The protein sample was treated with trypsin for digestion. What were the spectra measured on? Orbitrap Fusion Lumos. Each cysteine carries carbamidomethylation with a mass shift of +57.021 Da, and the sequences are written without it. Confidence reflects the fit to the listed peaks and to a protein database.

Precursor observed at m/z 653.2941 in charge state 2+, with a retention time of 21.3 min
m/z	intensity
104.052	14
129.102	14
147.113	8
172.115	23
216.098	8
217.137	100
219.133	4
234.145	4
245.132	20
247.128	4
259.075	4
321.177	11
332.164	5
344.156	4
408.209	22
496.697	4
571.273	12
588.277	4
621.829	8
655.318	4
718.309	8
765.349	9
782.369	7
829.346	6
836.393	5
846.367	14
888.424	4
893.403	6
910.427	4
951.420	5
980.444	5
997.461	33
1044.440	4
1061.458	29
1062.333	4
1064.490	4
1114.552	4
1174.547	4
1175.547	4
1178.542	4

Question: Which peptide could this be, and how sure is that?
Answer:
* MLSQQM(ox)YSSSK	firm, 99%

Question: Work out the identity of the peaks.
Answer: Imm-M (104.052), y1-H2O (129.102), y1 (147.113), internal-SQ (216.098), a2 (217.137), y2 (234.145), b2 (245.132), y3 (321.177), b3 (332.164), internal-SQQ (344.156), y4 (408.209), y5 (571.273), b5 (588.277), y6 (718.309), y7-CH4SO (782.369), y7-NH3 (829.346), y7 (846.367), y8-CH4SO (910.427), y9-CH4SO (997.461), y9-NH3 (1044.440), y9 (1061.458), y10 (1174.547), y10 iso1 (1175.547)

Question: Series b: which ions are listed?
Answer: b2, b3 and b5.

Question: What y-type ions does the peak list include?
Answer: y1, y2, y3, y4, y5, y6, y7, y9 and y10.

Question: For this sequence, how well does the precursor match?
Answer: Calc. m/z 653.2943, error -0.3 ppm.

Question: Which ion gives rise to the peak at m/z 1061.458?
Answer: m/z: 1061.458 | Ion: y9 | Description: the last 9 residues (SQQMYSSSK), charge 1+